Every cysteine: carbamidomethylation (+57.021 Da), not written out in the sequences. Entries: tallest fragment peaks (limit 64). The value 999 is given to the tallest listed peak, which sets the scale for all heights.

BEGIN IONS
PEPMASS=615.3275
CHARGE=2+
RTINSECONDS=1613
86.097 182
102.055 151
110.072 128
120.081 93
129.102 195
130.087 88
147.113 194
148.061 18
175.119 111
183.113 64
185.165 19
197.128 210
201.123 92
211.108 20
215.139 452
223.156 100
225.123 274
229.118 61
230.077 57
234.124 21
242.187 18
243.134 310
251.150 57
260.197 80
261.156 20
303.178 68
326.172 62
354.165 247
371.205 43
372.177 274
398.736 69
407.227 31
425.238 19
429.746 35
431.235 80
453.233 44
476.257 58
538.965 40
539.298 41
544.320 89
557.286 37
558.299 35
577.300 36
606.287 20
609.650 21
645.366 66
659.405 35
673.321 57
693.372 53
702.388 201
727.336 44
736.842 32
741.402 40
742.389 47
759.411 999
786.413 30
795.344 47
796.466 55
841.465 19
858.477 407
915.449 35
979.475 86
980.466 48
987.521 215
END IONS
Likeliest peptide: ELEVGGTLQQR
Probability correct: 0.99
Could also be: n/a
Mods: none
Elemental formula: C51H88N16O19
Theoretical neutral mass: 1228.6412 Da
Precursor error: -0.6 ppm
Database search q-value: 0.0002
Organism: Psylliodes chrysocephalus
Peaks accounted for: y(1) 175.119, y(2) 303.178, y(3) 431.235, y(4) 544.320, y(5) 645.366, y(6) 702.388, y(7) 759.411, y(8) 858.477, y(8)++ 429.746, y(9) 987.521, b(2) 243.134, b(3) 372.177, y(7)-H2O 741.402, y(7)-NH3 742.389, y(7)-H2O++ 371.205, b(2)-H2O 225.123, b(3)-H2O 354.165, b(4)-H2O 453.233, a(1) 102.055, a(2) 215.139, int(EV-CO) 201.123, int(EV-H2O) 211.108, int(EV) 229.118, immonium L/I 86.097

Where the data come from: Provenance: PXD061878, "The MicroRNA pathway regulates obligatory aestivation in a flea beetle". Biological source: Psylliodes chrysocephalus. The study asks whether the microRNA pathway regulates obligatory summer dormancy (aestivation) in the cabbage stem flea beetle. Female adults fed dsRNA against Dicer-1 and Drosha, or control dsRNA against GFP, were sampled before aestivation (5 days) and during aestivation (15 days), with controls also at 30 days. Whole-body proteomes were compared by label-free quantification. Sample details: material: whole body, adult females (pool of 4). For digestion, trypsin was used. Precursors were fragmented using HCD; instrument: Q Exactive.